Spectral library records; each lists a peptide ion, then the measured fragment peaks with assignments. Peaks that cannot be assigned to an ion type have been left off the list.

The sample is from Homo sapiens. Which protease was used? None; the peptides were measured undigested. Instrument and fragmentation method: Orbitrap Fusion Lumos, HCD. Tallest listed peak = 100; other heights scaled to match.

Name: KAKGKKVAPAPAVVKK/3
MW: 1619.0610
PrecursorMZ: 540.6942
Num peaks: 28
129.102 100 y1-H2O
130.086 8 y1-NH3
141.102 7 internal-AP-CO
147.113 17 y1
169.097 9 internal-AP
200.139 9 b2
275.207 10 y2
370.760 6 b7 2+
397.765 10 b8-NH3 2+
405.265 24 y8 2+
406.278 37 b8 2+
440.782 7 y9 2+
490.324 17 b10 2+
496.323 7 b5-NH3
513.352 6 b5
534.694 6 precursor-H2O 3+
535.021 16 precursor-NH3 3+
574.368 6 b12 2+
623.902 15 b13 2+
646.924 5 y13 2+
673.437 20 b14 2+
710.971 12 y14 2+
740.517 6 b7
746.490 17 y15 2+
809.524 46 y8
811.549 24 b8
880.560 11 y9
979.636 9 b10
Probability: 99%

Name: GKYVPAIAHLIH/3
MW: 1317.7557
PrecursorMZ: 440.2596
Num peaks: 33
136.076 40 immonium Y
156.077 68 y1
169.097 39 b2-NH3
186.123 42 b2
209.103 9 internal-AH
235.144 60 internal-YV-CO
251.150 13 y2-H2O
260.155 11 y4 2+
263.139 11 internal-YV
269.160 21 y2
282.181 11 internal-PAI
295.673 10 y5 2+
322.186 28 internal-IAH
331.176 12 b3-H2O
349.186 17 b3
352.215 7 y6 2+
353.218 7 internal-PAIA
364.234 9 y3-H2O
382.244 15 y3
387.733 7 y7 2+
420.261 6 a4
435.271 24 internal-IAHL
436.260 100 y8 2+
448.254 17 b4
485.795 6 y9 2+
490.277 13 internal-PAIAH
519.302 24 y4
590.340 32 y5
603.361 33 internal-PAIAHL
616.344 21 b6
703.424 23 y6
774.462 18 y7
871.514 37 y8
Probability: 99%